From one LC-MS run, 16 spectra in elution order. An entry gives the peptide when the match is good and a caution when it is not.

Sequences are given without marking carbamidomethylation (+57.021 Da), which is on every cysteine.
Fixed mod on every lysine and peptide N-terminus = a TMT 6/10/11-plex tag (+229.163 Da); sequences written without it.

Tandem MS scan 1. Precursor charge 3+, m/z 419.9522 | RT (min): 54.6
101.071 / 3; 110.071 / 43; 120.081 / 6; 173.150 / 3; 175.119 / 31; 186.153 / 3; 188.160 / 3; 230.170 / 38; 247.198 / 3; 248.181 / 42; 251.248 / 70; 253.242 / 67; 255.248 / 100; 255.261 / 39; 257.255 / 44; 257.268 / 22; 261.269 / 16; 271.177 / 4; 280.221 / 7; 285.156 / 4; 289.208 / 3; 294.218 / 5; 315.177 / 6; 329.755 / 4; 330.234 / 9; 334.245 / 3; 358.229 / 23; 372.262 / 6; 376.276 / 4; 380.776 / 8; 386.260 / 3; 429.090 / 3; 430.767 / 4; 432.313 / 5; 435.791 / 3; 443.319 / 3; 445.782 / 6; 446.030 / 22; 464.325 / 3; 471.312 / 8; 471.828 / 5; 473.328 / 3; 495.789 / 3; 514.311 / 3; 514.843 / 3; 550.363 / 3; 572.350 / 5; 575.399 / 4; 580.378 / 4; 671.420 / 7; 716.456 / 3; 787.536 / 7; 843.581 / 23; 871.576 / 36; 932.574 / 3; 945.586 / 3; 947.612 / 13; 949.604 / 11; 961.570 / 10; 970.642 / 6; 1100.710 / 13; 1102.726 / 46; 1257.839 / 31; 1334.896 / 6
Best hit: none found

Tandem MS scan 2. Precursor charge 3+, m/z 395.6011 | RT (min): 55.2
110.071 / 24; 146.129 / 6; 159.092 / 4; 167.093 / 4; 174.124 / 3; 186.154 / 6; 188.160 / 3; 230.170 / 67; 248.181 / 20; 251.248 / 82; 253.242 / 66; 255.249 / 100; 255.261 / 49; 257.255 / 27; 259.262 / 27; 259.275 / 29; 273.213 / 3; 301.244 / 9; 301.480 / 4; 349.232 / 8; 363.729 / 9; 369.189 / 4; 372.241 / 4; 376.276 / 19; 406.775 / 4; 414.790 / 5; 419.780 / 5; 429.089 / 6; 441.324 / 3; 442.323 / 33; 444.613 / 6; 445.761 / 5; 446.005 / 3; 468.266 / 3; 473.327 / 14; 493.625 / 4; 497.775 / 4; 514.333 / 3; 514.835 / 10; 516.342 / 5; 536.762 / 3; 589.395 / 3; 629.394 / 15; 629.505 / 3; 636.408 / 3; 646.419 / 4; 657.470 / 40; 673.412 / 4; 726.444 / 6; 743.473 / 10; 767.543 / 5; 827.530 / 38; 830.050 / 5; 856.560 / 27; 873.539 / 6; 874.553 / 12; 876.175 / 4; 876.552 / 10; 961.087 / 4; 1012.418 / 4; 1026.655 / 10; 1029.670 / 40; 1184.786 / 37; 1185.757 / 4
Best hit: VLPGGRK
Conf.: strong
Alternative assignments: -
Chemical formula: C48[13C]8H99N13[15N]2O12; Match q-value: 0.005; Residues whose order the peaks leave open: G5-R6
Assigned peaks:
- intact tag, 230.17
- a1, 301.24
- y5-NH3^2, 363.73
- y5^2, 372.24
- y1, 376.28
- b2, 442.32
- y3, 589.40
- y4-NH3, 629.39
- y4, 646.42
- y5-NH3, 726.44
- y5, 743.47
- y6, 856.56
- prec, 1184.79

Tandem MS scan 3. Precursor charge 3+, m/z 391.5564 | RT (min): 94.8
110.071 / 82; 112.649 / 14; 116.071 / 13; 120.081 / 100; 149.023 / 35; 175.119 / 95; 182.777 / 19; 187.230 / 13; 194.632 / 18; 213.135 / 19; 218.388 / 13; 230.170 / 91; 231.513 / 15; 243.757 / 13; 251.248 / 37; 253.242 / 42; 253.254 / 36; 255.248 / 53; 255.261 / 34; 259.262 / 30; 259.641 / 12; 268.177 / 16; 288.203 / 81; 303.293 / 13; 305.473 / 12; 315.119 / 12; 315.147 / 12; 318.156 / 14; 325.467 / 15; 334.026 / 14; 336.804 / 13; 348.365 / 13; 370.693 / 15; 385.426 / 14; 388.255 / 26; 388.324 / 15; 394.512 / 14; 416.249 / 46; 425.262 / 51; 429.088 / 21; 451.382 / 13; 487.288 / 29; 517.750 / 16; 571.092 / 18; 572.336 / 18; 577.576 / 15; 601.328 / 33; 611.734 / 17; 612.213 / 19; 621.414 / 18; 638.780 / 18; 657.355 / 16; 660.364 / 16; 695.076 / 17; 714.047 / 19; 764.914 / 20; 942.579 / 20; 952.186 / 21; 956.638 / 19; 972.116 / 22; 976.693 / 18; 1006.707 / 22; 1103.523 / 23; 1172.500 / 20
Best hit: WANFHLR
Conf.: moderate
Alternative assignments: -
Assigned peaks:
- immonium H, 110.07
- immonium F, 120.08
- y1, 175.12
- y3^2, 213.14
- intact tag, 230.17
- y2, 288.20
- y6-NH3^2, 370.69
- a1, 388.26
- b1, 416.25
- y3, 425.26
- b2, 487.29
- y4, 572.34
- b3, 601.33

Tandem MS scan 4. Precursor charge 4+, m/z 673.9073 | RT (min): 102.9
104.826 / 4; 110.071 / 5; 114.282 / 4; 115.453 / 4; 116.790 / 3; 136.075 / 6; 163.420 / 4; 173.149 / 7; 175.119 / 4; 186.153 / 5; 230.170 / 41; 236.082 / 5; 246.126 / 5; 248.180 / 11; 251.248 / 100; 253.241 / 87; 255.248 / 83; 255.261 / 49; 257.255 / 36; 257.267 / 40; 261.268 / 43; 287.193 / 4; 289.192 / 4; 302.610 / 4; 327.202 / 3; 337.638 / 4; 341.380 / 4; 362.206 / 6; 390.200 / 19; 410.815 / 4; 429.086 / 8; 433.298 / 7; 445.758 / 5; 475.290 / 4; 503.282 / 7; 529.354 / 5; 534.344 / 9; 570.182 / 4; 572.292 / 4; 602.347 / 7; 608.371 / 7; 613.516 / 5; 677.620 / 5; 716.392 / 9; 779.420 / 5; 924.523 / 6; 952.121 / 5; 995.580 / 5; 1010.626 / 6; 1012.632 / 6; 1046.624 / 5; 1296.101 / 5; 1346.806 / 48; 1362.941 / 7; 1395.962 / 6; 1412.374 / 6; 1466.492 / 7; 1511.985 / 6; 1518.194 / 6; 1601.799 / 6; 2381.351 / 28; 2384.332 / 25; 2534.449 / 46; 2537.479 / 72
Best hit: CIVNLEGGKLVCKTGK
Conf.: weak
Alternative assignments: -
Assigned peaks:
- intact tag, 230.17
- a1, 362.21
- b1, 390.20
- y2, 433.30
- a2, 475.29
- b2, 503.28
- y3, 534.34
- b3, 602.35
- b4, 716.39
- prec^2, 1346.81

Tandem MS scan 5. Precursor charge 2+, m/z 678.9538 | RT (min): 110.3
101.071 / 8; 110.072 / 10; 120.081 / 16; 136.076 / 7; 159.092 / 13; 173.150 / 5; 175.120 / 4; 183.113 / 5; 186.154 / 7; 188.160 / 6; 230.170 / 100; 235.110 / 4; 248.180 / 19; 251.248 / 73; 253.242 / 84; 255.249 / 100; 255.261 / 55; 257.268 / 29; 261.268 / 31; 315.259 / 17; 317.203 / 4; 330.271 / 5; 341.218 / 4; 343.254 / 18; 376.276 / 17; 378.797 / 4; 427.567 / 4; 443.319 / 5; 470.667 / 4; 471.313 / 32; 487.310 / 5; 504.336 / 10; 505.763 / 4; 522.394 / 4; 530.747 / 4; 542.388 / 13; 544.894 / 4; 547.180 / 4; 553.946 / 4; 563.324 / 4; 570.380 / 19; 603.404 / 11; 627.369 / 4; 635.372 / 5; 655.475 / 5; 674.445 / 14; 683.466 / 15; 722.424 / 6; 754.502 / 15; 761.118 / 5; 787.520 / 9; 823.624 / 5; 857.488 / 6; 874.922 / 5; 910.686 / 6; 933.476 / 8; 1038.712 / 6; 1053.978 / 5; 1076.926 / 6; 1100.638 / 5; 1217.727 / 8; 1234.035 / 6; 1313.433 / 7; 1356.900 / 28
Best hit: LQVIAVQK
Conf.: strong
Alternative assignments: -
Chemical formula: C57[13C]8H115N13[15N]2O15; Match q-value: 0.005; Residues whose order the peaks leave open: none
Assigned peaks:
- immonium Q, 101.07
- intact tag, 230.17
- a1, 315.26
- QVI internal, 341.22
- b1, 343.25
- y1, 376.28
- a2, 443.32
- b2, 471.31
- y2-NH3, 487.31
- y2, 504.34
- a3, 542.39
- b3, 570.38
- y3, 603.40
- a4, 655.48
- y4, 674.45
- b4, 683.47
- b5, 754.50
- y5, 787.52
- prec, 1356.90

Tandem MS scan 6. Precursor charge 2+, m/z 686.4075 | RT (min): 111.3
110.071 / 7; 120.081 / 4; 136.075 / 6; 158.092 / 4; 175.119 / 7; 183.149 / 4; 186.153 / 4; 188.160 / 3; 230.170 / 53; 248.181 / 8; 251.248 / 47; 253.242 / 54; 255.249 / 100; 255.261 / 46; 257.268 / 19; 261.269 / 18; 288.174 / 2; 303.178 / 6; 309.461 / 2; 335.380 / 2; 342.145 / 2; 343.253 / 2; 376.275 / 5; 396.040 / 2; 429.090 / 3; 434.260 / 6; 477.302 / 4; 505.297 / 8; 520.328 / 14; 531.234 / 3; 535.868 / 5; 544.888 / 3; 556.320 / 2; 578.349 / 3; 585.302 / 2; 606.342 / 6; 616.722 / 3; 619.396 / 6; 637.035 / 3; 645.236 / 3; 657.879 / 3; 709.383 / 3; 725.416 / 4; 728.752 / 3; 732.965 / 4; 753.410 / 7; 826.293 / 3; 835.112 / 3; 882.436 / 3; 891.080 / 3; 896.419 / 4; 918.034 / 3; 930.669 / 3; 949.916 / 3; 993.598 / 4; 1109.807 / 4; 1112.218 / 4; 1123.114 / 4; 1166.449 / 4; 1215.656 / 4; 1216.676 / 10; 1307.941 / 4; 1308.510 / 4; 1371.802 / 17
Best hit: FGATFVGSK
Conf.: strong
Alternative assignments: -
Chemical formula: C59[13C]8H104N12[15N]2O16; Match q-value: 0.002; Residues whose order the peaks leave open: F1-G2, G7-S8
Assigned peaks:
- immonium F, 120.08
- intact tag, 230.17
- y1, 376.28
- b2, 434.26
- a3, 477.30
- b3, 505.30
- y3, 520.33
- a4, 578.35
- b4, 606.34
- y4, 619.40
- a5, 725.42
- b5, 753.41
- prec, 1371.80

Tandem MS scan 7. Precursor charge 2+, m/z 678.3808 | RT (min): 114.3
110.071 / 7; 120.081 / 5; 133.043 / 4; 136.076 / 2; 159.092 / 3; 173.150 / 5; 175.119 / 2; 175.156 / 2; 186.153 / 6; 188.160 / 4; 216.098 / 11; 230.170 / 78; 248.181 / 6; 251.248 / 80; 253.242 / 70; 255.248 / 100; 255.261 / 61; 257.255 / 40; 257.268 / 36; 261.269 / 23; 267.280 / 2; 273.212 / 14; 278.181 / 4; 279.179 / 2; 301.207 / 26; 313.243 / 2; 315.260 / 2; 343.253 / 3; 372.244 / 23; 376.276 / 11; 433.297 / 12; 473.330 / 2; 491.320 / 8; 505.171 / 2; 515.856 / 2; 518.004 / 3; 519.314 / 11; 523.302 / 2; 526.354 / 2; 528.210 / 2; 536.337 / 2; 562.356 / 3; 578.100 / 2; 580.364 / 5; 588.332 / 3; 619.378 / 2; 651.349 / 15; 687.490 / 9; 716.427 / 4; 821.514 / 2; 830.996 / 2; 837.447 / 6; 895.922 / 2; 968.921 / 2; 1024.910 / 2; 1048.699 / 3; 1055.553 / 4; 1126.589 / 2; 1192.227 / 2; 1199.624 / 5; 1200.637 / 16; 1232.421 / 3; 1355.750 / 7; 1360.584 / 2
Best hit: AAFCPFGK
Conf.: moderate
Alternative assignments: -
Assigned peaks:
- immonium F, 120.08
- immonium C(cam), 133.04
- intact tag, 230.17
- a1, 273.21
- b1, 301.21
- b2, 372.24
- y1, 376.28
- y2, 433.30
- a3, 491.32
- b3, 519.31
- y3-H2O, 562.36
- y3, 580.36
- y5, 837.45
- y7, 1055.55
- prec, 1355.75

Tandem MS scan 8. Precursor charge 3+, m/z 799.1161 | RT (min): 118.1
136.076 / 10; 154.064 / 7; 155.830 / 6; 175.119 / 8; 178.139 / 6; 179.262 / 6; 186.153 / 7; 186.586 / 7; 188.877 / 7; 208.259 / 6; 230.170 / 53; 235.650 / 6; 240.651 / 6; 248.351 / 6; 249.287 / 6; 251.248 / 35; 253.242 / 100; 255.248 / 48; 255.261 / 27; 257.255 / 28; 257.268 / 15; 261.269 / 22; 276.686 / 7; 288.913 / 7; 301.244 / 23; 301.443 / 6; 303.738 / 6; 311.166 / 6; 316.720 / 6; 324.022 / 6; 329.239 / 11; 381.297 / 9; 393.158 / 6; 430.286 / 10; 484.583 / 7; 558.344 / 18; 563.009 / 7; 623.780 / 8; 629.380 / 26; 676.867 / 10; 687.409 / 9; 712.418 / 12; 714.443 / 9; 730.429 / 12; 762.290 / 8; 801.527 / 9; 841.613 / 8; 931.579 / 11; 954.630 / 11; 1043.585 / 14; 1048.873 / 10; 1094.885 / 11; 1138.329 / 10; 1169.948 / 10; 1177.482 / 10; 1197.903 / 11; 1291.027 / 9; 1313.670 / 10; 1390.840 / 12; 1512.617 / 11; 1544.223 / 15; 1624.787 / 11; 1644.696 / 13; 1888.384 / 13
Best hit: VTQATLAEYEETVQKAR
Conf.: strong
Alternative assignments: -
Chemical formula: C99[13C]8H177N25[15N]2O34; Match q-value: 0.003; Residues whose order the peaks leave open: L6-E8, Y9-E11, T12-A16
Assigned peaks:
- immonium Y, 136.08
- y1, 175.12
- intact tag, 230.17
- a1, 301.24
- b1, 329.24
- b2, 430.29
- b3, 558.34
- b4, 629.38
- y9^2, 676.87
- b5-H2O, 712.42
- y4-NH3, 714.44
- b5, 730.43
- y6, 931.58
- b8, 1043.59

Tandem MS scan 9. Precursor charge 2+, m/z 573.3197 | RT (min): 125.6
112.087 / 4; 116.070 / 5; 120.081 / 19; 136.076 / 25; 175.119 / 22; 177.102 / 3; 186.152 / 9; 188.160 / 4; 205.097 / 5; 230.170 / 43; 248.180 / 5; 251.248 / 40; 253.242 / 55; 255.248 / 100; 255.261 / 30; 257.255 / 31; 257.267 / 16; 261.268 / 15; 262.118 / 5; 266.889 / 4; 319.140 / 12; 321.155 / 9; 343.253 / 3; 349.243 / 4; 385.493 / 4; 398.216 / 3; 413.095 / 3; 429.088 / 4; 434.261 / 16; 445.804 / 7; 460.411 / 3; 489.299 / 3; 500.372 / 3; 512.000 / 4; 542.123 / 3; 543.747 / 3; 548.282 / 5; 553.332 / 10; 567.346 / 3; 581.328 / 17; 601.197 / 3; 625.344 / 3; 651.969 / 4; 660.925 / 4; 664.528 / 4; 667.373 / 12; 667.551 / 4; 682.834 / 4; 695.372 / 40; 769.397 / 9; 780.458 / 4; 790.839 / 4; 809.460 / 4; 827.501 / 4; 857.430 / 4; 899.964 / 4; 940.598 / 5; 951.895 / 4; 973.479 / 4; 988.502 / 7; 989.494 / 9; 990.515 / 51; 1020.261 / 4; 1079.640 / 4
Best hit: FGFNLYR
Conf.: weak
Alternative assignments: -
Assigned peaks:
- immonium R-NH3, 112.09
- immonium F, 120.08
- immonium Y, 136.08
- y1, 175.12
- intact tag, 230.17
- GFN internal, 319.14
- y2-NH3, 321.16
- a1, 349.24
- b2, 434.26
- y4-NH3, 548.28
- a3, 553.33
- b3, 581.33
- a4, 667.37
- b4, 695.37
- y6, 769.40

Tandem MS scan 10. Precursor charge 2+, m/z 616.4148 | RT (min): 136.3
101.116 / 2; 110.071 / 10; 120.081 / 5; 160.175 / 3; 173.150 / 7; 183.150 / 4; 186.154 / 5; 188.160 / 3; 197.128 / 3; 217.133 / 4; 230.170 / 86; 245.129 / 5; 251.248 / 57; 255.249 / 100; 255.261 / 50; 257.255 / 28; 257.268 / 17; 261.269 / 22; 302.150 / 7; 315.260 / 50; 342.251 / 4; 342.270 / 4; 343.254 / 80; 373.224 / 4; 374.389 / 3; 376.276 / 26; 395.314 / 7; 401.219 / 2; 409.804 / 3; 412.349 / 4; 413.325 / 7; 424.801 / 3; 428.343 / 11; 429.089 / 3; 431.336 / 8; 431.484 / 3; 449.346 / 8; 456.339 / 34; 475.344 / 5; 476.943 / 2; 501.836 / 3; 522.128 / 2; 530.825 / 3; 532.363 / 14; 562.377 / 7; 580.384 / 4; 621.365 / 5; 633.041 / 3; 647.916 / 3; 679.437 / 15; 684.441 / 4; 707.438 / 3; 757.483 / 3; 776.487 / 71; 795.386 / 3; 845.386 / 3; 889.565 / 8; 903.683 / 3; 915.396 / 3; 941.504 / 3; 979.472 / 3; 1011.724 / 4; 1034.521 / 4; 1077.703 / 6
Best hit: LIPFGVK
Conf.: strong
Alternative assignments: -
Chemical formula: C55[13C]8H104N10[15N]2O12; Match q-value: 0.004; Residues whose order the peaks leave open: none
Assigned peaks:
- immonium F, 120.08
- intact tag, 230.17
- PFG internal, 302.15
- a1, 315.26
- b1, 343.25
- y1, 376.28
- PFGV internal, 401.22
- a2, 428.34
- b2, 456.34
- y2, 475.34
- y3, 532.36
- y4, 679.44
- b5, 757.48
- y5, 776.49
- y6, 889.57

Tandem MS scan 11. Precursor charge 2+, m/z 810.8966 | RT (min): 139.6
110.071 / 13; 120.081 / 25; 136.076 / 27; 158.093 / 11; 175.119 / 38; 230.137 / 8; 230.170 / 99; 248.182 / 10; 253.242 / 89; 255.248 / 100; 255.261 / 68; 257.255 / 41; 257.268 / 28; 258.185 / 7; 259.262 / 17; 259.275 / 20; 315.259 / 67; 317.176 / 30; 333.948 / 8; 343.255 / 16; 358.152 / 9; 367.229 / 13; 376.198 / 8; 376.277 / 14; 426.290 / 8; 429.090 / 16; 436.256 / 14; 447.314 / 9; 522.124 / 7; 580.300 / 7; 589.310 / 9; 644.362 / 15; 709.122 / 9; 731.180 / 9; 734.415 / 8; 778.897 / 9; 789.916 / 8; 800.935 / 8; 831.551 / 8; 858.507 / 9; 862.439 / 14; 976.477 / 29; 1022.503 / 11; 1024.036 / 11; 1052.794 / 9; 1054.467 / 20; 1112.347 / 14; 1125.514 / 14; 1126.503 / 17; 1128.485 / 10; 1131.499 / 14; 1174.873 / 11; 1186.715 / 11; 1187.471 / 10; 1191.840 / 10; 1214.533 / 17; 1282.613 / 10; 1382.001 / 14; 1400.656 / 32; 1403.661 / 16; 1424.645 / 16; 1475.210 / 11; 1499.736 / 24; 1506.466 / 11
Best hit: unknown

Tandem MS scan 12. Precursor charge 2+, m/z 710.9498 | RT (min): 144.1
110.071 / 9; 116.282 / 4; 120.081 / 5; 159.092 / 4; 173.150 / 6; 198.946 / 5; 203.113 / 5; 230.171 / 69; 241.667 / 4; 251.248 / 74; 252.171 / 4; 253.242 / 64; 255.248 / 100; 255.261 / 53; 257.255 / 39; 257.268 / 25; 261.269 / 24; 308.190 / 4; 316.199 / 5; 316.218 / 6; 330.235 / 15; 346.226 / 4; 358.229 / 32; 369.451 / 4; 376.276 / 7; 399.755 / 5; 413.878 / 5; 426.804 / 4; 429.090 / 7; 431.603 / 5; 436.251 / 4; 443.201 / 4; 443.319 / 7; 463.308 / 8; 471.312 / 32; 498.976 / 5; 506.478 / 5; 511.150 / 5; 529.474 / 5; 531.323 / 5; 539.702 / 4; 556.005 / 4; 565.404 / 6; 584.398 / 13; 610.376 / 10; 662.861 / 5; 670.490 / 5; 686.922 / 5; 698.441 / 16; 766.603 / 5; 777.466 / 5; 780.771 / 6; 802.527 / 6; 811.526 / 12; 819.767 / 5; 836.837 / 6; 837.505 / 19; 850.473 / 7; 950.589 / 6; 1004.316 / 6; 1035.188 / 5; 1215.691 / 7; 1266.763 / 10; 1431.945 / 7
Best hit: QLINLFSK
Conf.: strong
Alternative assignments: -
Chemical formula: C61[13C]8H115N13[15N]2O16; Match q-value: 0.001; Residues whose order the peaks leave open: none
Assigned peaks:
- immonium F, 120.08
- intact tag, 230.17
- a1, 330.24
- b1, 358.23
- y1, 376.28
- a2, 443.32
- y2, 463.31
- b2, 471.31
- b3, 584.40
- y3, 610.38
- b4, 698.44
- b5, 811.53
- y5, 837.51
- y6, 950.59

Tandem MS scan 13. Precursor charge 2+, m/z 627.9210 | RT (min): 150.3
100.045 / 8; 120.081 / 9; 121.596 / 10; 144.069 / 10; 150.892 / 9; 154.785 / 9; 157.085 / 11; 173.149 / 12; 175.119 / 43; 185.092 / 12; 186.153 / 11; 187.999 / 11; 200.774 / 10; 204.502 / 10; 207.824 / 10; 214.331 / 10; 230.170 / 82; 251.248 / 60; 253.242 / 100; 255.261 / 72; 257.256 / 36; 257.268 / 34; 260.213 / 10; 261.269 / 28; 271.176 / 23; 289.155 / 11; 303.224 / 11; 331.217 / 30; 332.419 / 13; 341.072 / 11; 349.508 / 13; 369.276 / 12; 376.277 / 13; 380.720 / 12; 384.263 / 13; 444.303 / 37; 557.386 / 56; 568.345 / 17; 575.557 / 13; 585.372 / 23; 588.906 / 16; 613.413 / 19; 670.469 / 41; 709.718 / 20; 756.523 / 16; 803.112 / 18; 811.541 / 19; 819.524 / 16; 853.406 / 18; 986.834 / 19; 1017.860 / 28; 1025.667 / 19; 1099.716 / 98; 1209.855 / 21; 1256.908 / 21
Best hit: TILLPSLLR
Conf.: moderate
Alternative assignments: -
Assigned peaks:
- y1, 175.12
- intact tag, 230.17
- y2-NH3, 271.18
- a1, 303.22
- b1, 331.22
- y3-NH3, 384.26
- b2, 444.30
- b3, 557.39
- y5-NH3, 568.35
- y5, 585.37
- b4, 670.47
- y7, 811.54

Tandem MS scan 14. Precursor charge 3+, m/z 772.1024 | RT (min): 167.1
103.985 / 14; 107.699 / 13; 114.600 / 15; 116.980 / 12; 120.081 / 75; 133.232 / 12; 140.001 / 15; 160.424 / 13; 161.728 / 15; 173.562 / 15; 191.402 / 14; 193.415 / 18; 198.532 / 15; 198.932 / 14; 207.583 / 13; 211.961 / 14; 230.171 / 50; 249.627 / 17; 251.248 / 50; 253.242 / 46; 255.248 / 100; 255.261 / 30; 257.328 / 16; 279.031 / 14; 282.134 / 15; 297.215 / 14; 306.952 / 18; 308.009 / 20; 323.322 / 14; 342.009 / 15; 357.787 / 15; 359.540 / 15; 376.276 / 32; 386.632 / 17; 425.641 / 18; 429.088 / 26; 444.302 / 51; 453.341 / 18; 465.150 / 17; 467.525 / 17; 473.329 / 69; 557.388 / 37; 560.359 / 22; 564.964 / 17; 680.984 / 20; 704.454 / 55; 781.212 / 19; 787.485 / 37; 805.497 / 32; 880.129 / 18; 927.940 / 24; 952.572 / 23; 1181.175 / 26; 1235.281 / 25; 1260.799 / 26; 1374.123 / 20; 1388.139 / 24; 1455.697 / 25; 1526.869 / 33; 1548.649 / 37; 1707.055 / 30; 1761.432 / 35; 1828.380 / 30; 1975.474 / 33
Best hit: TLLFTFNVPGYGNTSPK
Conf.: strong
Alternative assignments: -
Chemical formula: C103[13C]8H170N22[15N]2O29; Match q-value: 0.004; Residues whose order the peaks leave open: T1-L2, N7-T14
Assigned peaks:
- immonium F, 120.08
- intact tag, 230.17
- y1, 376.28
- b2, 444.30
- y2, 473.33
- b3, 557.39
- y3, 560.36
- b4, 704.45
- b5-H2O, 787.49
- b5, 805.50
- b6, 952.57

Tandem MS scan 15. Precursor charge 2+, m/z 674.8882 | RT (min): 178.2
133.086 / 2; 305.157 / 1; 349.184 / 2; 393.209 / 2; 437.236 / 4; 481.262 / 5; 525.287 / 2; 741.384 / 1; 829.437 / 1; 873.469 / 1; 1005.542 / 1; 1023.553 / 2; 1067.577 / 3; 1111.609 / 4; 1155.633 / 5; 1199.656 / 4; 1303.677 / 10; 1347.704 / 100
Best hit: no confident match

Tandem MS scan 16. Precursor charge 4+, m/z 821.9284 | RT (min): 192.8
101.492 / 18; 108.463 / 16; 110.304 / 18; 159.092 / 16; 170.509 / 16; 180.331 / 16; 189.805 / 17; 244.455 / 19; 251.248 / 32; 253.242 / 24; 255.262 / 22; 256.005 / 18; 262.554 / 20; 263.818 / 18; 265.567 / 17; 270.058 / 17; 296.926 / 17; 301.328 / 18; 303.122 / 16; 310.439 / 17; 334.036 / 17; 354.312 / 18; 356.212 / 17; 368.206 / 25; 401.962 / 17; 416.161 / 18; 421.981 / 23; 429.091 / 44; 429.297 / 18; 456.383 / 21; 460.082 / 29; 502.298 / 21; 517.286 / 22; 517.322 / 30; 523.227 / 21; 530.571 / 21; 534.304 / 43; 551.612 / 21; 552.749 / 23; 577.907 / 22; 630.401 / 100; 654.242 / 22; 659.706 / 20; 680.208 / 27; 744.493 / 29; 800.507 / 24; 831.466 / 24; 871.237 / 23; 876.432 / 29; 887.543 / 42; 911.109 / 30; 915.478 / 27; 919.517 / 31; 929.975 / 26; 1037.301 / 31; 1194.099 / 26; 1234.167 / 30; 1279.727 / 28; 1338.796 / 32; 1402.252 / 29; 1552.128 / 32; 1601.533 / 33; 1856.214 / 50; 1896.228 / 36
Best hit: STVLLGSISGGTDIVSCFMGQNPTVPVYR
Conf.: weak
Alternative assignments: -
Assigned peaks:
- y4-NH3, 517.29
- b3, 517.32
- y4, 534.30
- b4, 630.40
- b6, 800.51
- y7, 831.47
- b7, 887.54

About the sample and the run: Sample from Cyprinodon variegatus. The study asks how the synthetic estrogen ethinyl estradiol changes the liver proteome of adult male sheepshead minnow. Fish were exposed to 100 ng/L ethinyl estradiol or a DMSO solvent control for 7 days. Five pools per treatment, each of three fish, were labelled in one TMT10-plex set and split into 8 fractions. Liver proteins extracted in urea/thiourea/CHAPS by sonication, acetone precipitated, trypsin digested, TMT10-plex labelled, pooled, high-pH reversed-phase fractionated into 8 fractions; nanoLC (EASY-nLC) ESI-MS/MS on LTQ Orbitrap Elite. Sample conditions: run type: fraction series; material: liver; sex: male; TMT mix: 5 ethinyl estradiol 100 ng/L pools and 5 solvent control (DMSO) pools; time: 7 days exposure. Digest: trypsin. The instrument used was LTQ Orbitrap Elite.